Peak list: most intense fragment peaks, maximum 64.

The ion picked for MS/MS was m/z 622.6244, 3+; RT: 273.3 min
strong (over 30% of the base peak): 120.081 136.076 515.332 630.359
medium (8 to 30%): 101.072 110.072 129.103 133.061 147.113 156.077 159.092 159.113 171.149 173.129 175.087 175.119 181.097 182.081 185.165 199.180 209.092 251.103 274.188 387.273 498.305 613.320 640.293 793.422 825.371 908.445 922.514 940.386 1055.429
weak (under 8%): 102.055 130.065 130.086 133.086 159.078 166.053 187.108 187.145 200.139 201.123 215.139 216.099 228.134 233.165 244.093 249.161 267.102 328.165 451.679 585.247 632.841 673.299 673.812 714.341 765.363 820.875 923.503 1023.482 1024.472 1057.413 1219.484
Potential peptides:
#1 EPFFHGQDN[Deamidated]YDQLVR	99%
Mods: deamidation on N9
Formula: C84H116N22O27
Explained intensity: 60%
Bonds covered: 8 of 14
Protein match: Casein kinase II subunit alpha' (CSNK2A2, P19784)
Protein positions: 231-245
Protein's organism: Homo sapiens
Marked peaks: immonium Q 101.072, a1 102.055, immonium H 110.072, immonium F 120.081, immonium Y 136.076, y1 175.119, b2-H2O 209.092, int QD-CO 216.099, int QD 244.093, y2 274.188, y3 387.273, y4-NH3 498.305, y4 515.332, y5 630.359, b5-H2O 640.293, int PFFHGQ 714.341, y6 793.422, b7-H2O 825.371, y7 908.445, y8 1023.482, b9-H2O 1055.429

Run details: The biological material was derived from Homo sapiens. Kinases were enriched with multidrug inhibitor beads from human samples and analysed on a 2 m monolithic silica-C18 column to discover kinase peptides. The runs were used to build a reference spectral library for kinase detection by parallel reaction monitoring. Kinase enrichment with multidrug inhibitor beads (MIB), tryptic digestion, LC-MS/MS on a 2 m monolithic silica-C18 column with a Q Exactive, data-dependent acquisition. Sample details: extract: multidrug inhibitor bead kinase enrichment; method: 2 m monolithic silica-C18 column, Q Exactive. Proteolysis was carried out with trypsin. Precursor fragmentation: HCD.